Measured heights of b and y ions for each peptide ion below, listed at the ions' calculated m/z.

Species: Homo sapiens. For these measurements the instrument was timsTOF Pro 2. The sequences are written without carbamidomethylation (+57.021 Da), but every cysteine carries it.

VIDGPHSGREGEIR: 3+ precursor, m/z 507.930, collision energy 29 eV
288.203|120 y2;452.236|196 y8²⁺;474.267|83 y4;482.261|155 b5;520.765|144 y9²⁺;569.292|279 y10²⁺;597.802|1000 y11²⁺;603.310|144 y5
617.794|146 b12²⁺;619.320|98 b6;655.316|919 y12²⁺;711.858|382 y13²⁺;903.464|37 y8

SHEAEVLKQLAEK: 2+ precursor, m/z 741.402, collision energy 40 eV
225.098|665 b2;276.155|1000 y2;347.193|760 y3;354.141|781 b3;425.178|699 b4;460.277|603 y4;554.221|363 b5;588.335|856 y5
653.289|651 b6;716.430|322 y6;766.373|760 b7;829.514|404 y7;894.468|274 b8;928.583|390 y8;1022.527|671 b9;1057.625|521 y9
1128.662|685 y10;1135.611|336 b10;1206.648|233 b11;1257.705|144 y11;1335.690|137 b12

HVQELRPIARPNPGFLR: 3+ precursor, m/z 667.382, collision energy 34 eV
365.193|78 b3;589.346|644 y5;600.852|583 b10²⁺;619.362|1000 y11²⁺;753.954|904 y13²⁺;763.421|904 b6;800.441|705 y7;882.505|530 y15²⁺
913.513|652 b16²⁺;932.039|617 y16²⁺

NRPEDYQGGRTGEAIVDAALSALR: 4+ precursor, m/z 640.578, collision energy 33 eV
280.182|183 y5²⁺;288.203|261 y2;359.240|290 y3;408.732|254 y8²⁺;446.272|349 y4;452.201|90 b7²⁺;497.247|93 b4;559.356|415 y5
587.273|149 b10²⁺;612.274|276 b5;630.393|563 y6;637.797|244 b11²⁺;701.430|244 y7;730.829|437 b13²⁺;766.348|742 b14²⁺;775.337|120 b6
816.457|1000 y8;822.890|515 b15²⁺;828.955|200 y17²⁺;872.424|351 b16²⁺;903.396|171 b7;915.526|195 y9;929.938|232 b17²⁺;965.456|237 b18²⁺
1000.975|139 b19²⁺;1028.610|146 y10

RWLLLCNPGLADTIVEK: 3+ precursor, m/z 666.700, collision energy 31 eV
341.724|267 b5²⁺;375.224|189 y3;421.739|160 b6²⁺;444.755|419 y8²⁺;456.272|241 b3;478.760|282 b7²⁺;488.308|279 y4;521.793|1000 y10²⁺
527.287|148 b8²⁺;555.797|436 b9²⁺;569.356|724 b4;578.814|247 y11²⁺;589.356|390 y5;612.340|235 b10²⁺;647.858|378 b11²⁺;658.829|238 y12²⁺
682.440|808 b5;704.383|529 y6;705.372|218 b12²⁺;715.371|174 y13²⁺;755.895|360 b13²⁺;775.420|843 y7;842.471|854 b6;888.504|250 y8
945.525|506 y9;956.513|546 b7;1042.578|410 y10;1110.588|343 b9;1156.621|140 y11;1294.709|151 b11;1316.651|151 y12;1429.736|105 y13
1510.783|128 b13

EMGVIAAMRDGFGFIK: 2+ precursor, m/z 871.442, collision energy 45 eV
318.112|1000 b3;417.180|670 b4;530.264|466 b5;601.301|625 b6;668.377|750 y6;783.404|830 y7;939.505|398 y8;959.480|568 b9
1070.545|523 y9;1141.582|648 y10;1212.619|591 y11;1278.597|341 b12;1482.687|750 b14

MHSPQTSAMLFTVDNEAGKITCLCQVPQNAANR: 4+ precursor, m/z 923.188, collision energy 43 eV
269.107|314 b2;289.162|399 y2;356.139|338 b3;360.199|620 y3;385.699|540 y7²⁺;435.233|357 y8²⁺;453.191|404 b4;486.207|314 b9²⁺
499.262|563 y9²⁺;542.749|413 b10²⁺;545.279|249 y5;579.278|394 y10²⁺;581.250|174 b5;616.284|310 b11²⁺;666.807|484 b12²⁺;673.338|380 y6
716.342|437 b13²⁺;770.390|1000 y7;773.855|253 b14²⁺;822.901|89 y14²⁺;830.877|352 b15²⁺;840.367|310 b8;869.459|437 y8;895.398|366 b16²⁺
915.459|437 y16²⁺;930.916|357 b17²⁺;950.978|122 y17²⁺;971.407|235 b9;997.517|413 y9;1015.499|319 y18²⁺;1072.520|230 y19²⁺;1080.017|465 b20²⁺
1084.491|183 b10;1130.034|277 y20²⁺;1130.541|521 b21²⁺;1157.548|211 y10;1179.568|103 y21²⁺;1230.092|225 y22²⁺;1231.560|244 b11;1267.098|174 b23²⁺
1270.632|268 y11;1303.626|169 y23²⁺;1332.608|582 b12;1347.113|239 b24²⁺;1411.142|474 b25²⁺;1460.677|465 b26²⁺;1461.207|352 y26²⁺;1546.703|263 b14
1644.794|207 y14

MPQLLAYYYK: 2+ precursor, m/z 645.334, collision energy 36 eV
636.303|531 y4;707.340|235 y5;817.428|704 b7;820.424|1000 y6;933.508|284 y7;980.491|691 b8;1061.567|161 y8

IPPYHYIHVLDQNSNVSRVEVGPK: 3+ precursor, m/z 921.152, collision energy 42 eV
560.801|1000 b9²⁺;608.319|440 b5;707.376|376 y13²⁺;771.382|397 b6;884.466|376 b7;939.495|752 y17²⁺;970.568|333 y9;996.037|943 y18²⁺
1227.630|411 y21²⁺;1276.156|475 y22²⁺;1285.686|277 y12;1348.705|262 b11

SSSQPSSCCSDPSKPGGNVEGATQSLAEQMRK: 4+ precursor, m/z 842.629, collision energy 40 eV
390.162|489 b4;434.254|633 y3;562.313|1000 y4;596.311|503 y10²⁺;660.340|690 y12²⁺;691.356|324 y5;762.393|360 y6;821.309|72 b8
875.477|647 y7;936.965|317 y18²⁺;962.509|273 y8;1001.013|792 y19²⁺;1093.055|475 y21²⁺;1183.399|640 b11;1191.615|223 y10;1203.500|640 b24²⁺
1319.674|173 y12;1397.631|403 y26²⁺

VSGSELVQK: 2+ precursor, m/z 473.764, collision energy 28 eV
374.240|293 y3;460.204|328 b5;487.324|348 y4;573.288|219 b6;616.366|234 y5;703.398|55 y6;760.420|597 y7;847.452|1000 y8